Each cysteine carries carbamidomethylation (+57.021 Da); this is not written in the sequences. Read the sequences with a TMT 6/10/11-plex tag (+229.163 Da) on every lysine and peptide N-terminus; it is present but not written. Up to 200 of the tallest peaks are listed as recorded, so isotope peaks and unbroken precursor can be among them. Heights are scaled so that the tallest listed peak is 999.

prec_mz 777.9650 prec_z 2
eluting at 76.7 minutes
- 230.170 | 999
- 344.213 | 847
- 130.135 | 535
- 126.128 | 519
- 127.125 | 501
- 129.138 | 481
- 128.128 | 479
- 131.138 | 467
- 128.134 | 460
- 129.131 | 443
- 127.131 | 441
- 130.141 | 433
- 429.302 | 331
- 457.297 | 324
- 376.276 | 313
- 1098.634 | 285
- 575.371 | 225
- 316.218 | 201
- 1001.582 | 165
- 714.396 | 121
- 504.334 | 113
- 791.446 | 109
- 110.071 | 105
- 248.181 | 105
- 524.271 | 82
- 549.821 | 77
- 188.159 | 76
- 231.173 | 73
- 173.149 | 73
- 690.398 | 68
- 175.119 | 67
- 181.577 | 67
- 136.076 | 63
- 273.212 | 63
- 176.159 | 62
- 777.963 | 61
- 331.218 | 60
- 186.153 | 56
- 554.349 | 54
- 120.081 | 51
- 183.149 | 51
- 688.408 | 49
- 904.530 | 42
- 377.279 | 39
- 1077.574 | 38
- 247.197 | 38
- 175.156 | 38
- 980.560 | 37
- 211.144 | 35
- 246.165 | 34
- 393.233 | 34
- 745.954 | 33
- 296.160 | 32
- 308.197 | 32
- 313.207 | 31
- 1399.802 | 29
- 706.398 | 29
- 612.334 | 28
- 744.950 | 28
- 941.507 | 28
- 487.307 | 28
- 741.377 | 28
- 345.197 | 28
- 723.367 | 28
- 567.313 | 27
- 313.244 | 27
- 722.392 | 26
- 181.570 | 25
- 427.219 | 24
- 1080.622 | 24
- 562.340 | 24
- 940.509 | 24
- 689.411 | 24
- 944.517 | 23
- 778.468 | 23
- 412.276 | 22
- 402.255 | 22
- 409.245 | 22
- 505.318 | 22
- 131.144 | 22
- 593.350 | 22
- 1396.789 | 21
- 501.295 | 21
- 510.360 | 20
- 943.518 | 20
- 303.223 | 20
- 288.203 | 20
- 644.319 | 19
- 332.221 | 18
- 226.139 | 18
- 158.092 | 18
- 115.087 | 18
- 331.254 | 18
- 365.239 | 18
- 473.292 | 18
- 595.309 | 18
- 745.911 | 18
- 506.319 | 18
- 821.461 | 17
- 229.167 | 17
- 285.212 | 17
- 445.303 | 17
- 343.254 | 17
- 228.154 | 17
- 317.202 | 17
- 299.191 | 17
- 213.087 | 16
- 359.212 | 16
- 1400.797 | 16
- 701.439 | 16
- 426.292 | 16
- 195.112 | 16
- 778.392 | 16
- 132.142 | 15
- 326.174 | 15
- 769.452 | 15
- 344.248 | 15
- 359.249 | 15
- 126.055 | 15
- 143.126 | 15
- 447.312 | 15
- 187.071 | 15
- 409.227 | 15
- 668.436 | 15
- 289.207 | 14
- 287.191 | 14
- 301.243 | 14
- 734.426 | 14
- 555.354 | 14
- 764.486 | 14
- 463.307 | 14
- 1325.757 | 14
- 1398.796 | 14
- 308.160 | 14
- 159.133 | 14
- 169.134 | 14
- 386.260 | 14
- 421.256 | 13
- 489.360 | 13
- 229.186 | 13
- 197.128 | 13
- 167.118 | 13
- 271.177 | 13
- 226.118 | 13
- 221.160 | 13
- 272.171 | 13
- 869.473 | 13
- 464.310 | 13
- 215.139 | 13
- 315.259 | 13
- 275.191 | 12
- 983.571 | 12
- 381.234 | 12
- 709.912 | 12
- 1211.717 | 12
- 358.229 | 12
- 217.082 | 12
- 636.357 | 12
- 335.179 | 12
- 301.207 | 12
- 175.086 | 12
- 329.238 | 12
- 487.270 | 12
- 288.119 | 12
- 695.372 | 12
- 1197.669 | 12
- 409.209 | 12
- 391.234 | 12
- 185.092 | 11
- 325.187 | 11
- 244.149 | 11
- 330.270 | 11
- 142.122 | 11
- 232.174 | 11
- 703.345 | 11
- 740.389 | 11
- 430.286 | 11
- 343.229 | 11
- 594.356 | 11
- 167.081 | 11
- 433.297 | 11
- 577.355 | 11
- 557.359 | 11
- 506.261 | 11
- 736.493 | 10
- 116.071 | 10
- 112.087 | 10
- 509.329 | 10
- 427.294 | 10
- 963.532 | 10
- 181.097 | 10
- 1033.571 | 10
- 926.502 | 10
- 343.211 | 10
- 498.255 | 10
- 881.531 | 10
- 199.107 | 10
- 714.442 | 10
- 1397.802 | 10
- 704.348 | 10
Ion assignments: 376.28 = y1+, 504.33 = y2+, 575.37 = y3+, 690.40 = y4+, 791.45 = y5+, 904.53 = y6+, 1001.58 = y7+, 501.30 = y7++, 1098.63 = y8+, 549.82 = y8++, 1211.72 = y9+, 344.21 = b1+, 457.30 = b2+, 554.35 = b3+, 764.49 = b5+, 980.56 = b7+, 359.25 = y1-NH3+, 487.31 = y2-NH3+, 557.36 = y3-H2O+, 983.57 = y7-H2O+, 1080.62 = y8-H2O+, 963.53 = b7-NH3+, 316.22 = a1+, 429.30 = a2+, 736.49 = a5+, 769.45 = p-NH3++, 777.96 = p++, 167.12 = PP-CO internal, 183.15 = LP-CO internal, 187.07 = DA internal, 195.11 = PP internal, 197.13 = LT-H2O internal, 211.14 = LP internal, 215.14 = LT internal, 217.08 = TD internal, 288.12 = TDA internal, 308.20 = LPP internal, 409.25 = PPLT internal, 427.22 = PLTD internal, 498.26 = PLTDA internal, 524.27 = PPLTD internal, 595.31 = PPLTDA internal, 230.17 = tag ion, 126.13 = tag reporter, 127.13 = tag reporter, 127.13 = tag reporter, 128.13 = tag reporter, 128.13 = tag reporter, 129.13 = tag reporter, 129.14 = tag reporter, 130.14 = tag reporter, 130.14 = tag reporter, 131.14 = tag reporter, 131.14 = tag reporter, 132.14 = tag reporter isotope, 231.17 = tag ion isotope, 232.17 = tag ion 2nd isotope, 377.28 = y1+ isotope, 555.35 = b3+ isotope, 778.47 = p++ isotope
Interpretation: NLPPLTDAQK, almost certain, 99%
PTMs: only the fixed ones
Chemical formula: C64[13C]8H121N15[15N]2O20
Share of listed intensity explained: 76%
Bond coverage: 9 of 9
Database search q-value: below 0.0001
From protein: COP9 signalosome complex subunit 7a (Cops7a, Q9CZ04)
Protein positions: 84-93
Organism: Mus musculus
Observed mass: 1553.915 Da
Residues whose order the peaks leave open: none

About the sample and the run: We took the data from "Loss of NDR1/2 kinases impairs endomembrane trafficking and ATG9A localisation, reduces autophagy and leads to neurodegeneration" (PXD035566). The origin of the sample is Mus musculus. Sample conditions: strain: C57BL/6J background; material: hippocampus; time: postnatal day 20; extract: total proteome (phospho-enrichment flow-through), high-pH reversed-phase fraction; tmt mix: 5 control and 5 Ndr1/2 double knockout hippocampi; fraction: high-pH fraction 4. The digest was prepared with trypsin. MS/MS on Orbitrap Eclipse, fragmentation by HCD.